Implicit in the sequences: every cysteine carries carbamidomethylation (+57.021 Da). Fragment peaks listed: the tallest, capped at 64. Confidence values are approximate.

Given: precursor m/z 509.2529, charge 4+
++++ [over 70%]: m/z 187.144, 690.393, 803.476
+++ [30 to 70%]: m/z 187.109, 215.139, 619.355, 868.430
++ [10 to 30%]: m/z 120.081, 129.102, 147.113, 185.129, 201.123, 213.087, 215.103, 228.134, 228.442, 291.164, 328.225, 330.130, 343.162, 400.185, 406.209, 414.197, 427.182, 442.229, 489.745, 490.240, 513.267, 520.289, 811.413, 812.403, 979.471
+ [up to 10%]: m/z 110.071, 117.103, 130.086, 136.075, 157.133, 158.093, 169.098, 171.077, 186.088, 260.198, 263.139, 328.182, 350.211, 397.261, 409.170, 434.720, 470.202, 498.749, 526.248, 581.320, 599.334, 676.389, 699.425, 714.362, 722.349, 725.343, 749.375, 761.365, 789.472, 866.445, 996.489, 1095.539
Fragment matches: y7 (868.430) | a2 (187.109) | int PDVD (427.182) | b2 (215.103) | y8-NH3++ (490.240) | int DIN (343.162) | y8-NH3 (979.471) | b5 (513.267) | y6 (811.413) | b4 (442.229) | int DINA (414.197) | y8-H2O++ (489.745) | int DVQG (400.185) | y1 (147.113) | y6++ (406.209) | int DVD (330.130) | y1-H2O (129.102) | y4-H2O (581.320) | y2 (260.198) | y7++ (434.720) | y8 (996.489) | y5 (714.362) | y1-NH3 (130.086) | b3 (328.182) | y4 (599.334) | b7 (725.343) | y13++ (761.365) | y8++ (498.749) | int PDVDV (526.248) | y3 (397.261) | imm H (110.071)
Proposed sequence: VDINAPDVDVQGPDW[Oxidation]HLK
Match probability: 85%
Next best: nothing close
PTMs: oxidation on W15 | Calculated monoisotopic mass: 2032.9854 Da | Explained intensity: 38% | Backbone bonds with an ion: 13 of 17 | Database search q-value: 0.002 | Stretches of unproven order: V1-D2, P6-D7, V8-V10

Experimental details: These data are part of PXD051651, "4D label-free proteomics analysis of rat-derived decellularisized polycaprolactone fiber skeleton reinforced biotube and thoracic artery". Source species: Rattus norvegicus. The sample: material: decellularized polycaprolactone fiber reinforced biotube. Proteolytic enzyme: trypsin. MS/MS on Orbitrap Fusion, fragmentation by HCD.